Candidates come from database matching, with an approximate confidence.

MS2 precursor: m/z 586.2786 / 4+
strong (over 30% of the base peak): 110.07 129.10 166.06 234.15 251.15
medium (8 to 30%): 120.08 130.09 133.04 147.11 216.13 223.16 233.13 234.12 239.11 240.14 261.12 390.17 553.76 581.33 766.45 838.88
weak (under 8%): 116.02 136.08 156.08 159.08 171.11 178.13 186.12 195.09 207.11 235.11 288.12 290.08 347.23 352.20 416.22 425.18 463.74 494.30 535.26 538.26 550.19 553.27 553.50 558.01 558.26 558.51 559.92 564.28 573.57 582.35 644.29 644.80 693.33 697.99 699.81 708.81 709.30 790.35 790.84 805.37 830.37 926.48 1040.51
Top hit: IHTGEKPYEC[+57.0215]SNC[+57.0215]GKSFISK
Confidence in the match: 99%
PTMs: carbamidomethylation on C10 and carbamidomethylation on C13 | Share of listed intensity explained: 77% | Bond coverage: 17 of 19 | Residues whose order the peaks leave open: G4-E5, G14-K15
Peak assignments:
110.07 imm(H)
120.08 imm(F)
129.10 y1-H2O
130.09 y1-NH3
133.04 imm(C(cam))
136.08 imm(Y)
147.11 y1
159.08 internal-TG
186.12 internal-GK
216.13 y2-H2O
223.16 a2
233.13 internal-PY-CO
234.15 y2
239.11 internal-HT
251.15 b2
261.12 internal-PY
288.12 internal-TGE
290.08 internal-EC[+57.0215]
347.23 y3
352.20 b3
390.17 internal-PYE
416.22 internal-TGEK
425.18 internal-HTGE
463.74 b8 2+
494.30 y4
538.26 b5
558.01 y19 4+
558.26 y19 4+ M+1
558.51 y19 4+ M+2
564.28 y10 2+
581.33 y5
644.29 y11 2+
697.99 y18 3+
699.81 b12-H2O 2+
708.81 b12 2+
766.45 y7
790.35 y13 2+
830.37 y14-NH3 2+
838.88 y14 2+
926.48 b8
1040.51 y9

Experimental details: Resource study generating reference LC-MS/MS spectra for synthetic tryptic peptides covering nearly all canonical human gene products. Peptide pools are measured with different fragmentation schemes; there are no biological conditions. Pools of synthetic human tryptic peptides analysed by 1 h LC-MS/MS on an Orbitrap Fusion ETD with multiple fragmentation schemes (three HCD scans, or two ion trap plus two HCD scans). Experimental condition: run type: standard. MS2 fragmentation method: HCD. No biological sample was used; the peptides were synthesised.